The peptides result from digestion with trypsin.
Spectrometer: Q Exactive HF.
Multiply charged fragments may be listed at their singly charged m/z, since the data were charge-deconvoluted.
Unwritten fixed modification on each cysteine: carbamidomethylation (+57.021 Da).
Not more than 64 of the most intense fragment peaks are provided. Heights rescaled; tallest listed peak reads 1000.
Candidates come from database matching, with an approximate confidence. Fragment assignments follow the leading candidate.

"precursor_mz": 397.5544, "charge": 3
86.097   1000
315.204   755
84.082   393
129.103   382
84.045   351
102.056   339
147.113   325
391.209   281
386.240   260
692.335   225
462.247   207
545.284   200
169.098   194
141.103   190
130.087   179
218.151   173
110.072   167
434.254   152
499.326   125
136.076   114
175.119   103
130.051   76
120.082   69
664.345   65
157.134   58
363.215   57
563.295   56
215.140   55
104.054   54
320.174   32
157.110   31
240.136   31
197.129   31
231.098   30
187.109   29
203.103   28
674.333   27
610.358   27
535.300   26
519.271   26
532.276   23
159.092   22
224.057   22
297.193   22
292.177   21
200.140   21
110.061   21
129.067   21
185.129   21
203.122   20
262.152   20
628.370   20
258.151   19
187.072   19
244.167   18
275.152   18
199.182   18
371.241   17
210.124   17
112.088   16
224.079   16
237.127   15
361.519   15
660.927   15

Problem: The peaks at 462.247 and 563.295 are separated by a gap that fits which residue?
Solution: Delta = 101.048; match: threonine (T) (residue mass 101.048).

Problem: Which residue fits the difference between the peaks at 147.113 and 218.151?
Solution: gap=71.038; residue=alanine (A); residue mass=71.037

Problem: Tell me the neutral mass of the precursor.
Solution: M = (m/z − 1.00728) × 3 = 1189.641 Da.

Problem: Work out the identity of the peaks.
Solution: 147.113 is y1 +K | 218.151 is y2 +A | 315.204 is y3 +P | 386.240 is y4 +A | 499.326 is y5 +I | 628.370 is y6 +E | 320.174 is b2 +RY | 391.209 is b3 +A | 462.247 is b4 +A | 563.295 is b5 +T | 692.335 is b6 +E | 129.103 is y1-18 | 130.087 is y1-17 | 200.140 is y2-18 | 297.193 is y3-18 | 610.358 is y6-18 | 545.284 is b5-18 | 674.333 is b6-18 | 292.177 is a2 | 363.215 is a3 | 434.254 is a4 | 535.300 is a5 | 664.345 is a6 | 141.103 is internal-AP-28 | 157.134 is internal-IA-28 | 169.098 is internal-AP | 185.129 is internal-IA | 203.103 is internal-TE-28 | 231.098 is internal-TE | 240.136 is internal-APA | 84.045 is Imm-E-18 | 84.082 is Imm-K-17 | 86.097 is Imm-L/I | 102.056 is Imm-E | 112.088 is Imm-R-17 | 136.076 is Imm-Y

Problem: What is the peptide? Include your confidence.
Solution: RYAATEIAPAK (high, 99%)

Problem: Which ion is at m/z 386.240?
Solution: m/z 386.240 is identified as y4, representing the last 4 residues (APAK), charge 1+.

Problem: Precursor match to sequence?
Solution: The theoretical m/z is 397.5558, which gives an error of -3.5 ppm.